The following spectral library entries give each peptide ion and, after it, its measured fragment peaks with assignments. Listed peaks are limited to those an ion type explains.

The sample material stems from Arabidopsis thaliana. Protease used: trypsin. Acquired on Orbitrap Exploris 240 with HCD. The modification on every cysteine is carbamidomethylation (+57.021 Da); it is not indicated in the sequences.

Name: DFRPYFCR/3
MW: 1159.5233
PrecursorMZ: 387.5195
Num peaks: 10
120.0810 999 imm. F
136.0761 354 imm. Y
175.1193 418 y1
235.1089 152 a2
245.0930 149 b2-H2O
335.1499 175 y2
419.2077 79 b3
449.7237 141 y6 2+
482.2130 185 y3
742.3388 93 y5
ID confidence: high